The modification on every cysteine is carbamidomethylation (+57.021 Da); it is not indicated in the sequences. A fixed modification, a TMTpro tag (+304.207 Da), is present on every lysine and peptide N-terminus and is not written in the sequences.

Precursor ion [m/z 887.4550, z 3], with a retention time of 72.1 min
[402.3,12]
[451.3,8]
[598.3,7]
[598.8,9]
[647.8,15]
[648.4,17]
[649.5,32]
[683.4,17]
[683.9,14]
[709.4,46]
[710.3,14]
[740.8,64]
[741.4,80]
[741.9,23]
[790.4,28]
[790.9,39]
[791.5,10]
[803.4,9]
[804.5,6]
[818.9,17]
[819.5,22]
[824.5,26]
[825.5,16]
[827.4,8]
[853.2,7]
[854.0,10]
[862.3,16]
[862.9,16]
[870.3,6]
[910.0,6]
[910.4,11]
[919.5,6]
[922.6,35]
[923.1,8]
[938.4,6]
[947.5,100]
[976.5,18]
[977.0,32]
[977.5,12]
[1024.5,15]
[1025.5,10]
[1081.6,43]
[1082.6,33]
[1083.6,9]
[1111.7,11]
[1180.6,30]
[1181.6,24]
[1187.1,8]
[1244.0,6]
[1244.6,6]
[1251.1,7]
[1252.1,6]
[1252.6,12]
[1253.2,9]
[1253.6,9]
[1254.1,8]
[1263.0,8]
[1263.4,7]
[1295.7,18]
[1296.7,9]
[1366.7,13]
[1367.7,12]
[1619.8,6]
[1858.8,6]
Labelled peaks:
mz,ion
709.4,y6
824.5,y7 +N[Deamidated]
1024.5,y9 +SL
1081.6,y10 +G
1180.6,y11 +V
1295.7,y12 +D
648.4,y12²⁺
1366.7,y13 +A
683.9,y13²⁺
803.4,b4
402.3,b4²⁺
947.5,b6 +GS
598.8,b8²⁺ +FT
683.4,b10²⁺ +VA
741.4,b11²⁺ +D
790.9,b12²⁺ +V
818.9,b13²⁺ +G
862.9,b14²⁺ +S
977.0,b16²⁺ +LN[Deamidated]
1187.1,b20²⁺
1244.0,b21²⁺ +N
1619.8,b13-NH3
910.0,b15-H2O²⁺
710.3,y6 13C
825.5,y7 13C
1025.5,y9 13C
1082.6,y10 13C
1181.6,y11 13C
1296.7,y12 13C
1367.7,y13 13C
Shortlist:
#1 RVQDGSFTVADVGSLN[Deamidated]GTYVNR (0.98)
Modifications: deamidation on N16
Chemical formula: C108[13C]7H183N31[15N]2O39
Intensity explained: 60%
Backbone bonds with an ion: 13 of 21
Taxon: Streptomyces formicae
Precursor neutral mass: 2659.343 Da

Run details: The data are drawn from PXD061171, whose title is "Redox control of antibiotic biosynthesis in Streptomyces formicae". Species of origin: Streptomyces formicae. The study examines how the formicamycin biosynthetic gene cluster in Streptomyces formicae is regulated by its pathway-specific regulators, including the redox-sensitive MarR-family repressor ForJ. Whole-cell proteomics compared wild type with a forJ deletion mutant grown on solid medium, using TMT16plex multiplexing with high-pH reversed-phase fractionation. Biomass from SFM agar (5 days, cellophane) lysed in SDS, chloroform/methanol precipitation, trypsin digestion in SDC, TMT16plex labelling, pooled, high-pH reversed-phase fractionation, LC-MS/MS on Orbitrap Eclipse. Sample details: material: whole-cell biomass; medium: SFM agar; time: 5 days growth. The proteins were cleaved with trypsin. The spectra come from Orbitrap Eclipse, and fragmentation was by CID. Fragments were measured at unit resolution, so match them within 0.5 m/z.